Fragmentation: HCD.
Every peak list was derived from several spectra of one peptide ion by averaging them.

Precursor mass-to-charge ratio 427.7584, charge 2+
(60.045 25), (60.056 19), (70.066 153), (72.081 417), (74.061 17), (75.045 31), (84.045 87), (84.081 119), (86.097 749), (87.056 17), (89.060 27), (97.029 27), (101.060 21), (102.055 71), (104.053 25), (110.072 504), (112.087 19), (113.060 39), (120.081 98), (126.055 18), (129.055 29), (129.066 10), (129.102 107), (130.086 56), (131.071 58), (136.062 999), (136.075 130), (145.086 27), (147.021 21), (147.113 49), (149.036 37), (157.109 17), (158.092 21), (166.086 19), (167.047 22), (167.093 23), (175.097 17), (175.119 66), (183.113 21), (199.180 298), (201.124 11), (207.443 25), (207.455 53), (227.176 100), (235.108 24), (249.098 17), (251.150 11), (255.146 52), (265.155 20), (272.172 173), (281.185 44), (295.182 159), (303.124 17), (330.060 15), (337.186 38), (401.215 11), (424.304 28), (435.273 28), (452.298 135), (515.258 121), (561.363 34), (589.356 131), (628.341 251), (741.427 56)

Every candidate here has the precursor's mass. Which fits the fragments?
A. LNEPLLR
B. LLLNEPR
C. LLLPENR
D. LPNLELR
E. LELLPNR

Choice B (LLLNEPR). b and y ions matched in the spectrum: 2 for A, 7 for B, 5 for C, 2 for D and 2 for E.

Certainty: 0.99
Interpreted peaks: 175.119 is y1 +R; 272.172 is y2 +P; 401.215 is y3 +E; 515.258 is y4 +N; 628.341 is y5 +L; 741.427 is y6 +L; 227.176 is b2 +LL; 157.109 is y1-H2O; 158.092 is y1-NH3; 255.146 is y2-NH3; 199.180 is a2; 70.066 is immonium P; 84.045 is immonium E-H2O; 86.097 is immonium L/I; 87.056 is immonium N; 102.055 is immonium E; 112.087 is immonium R-NH3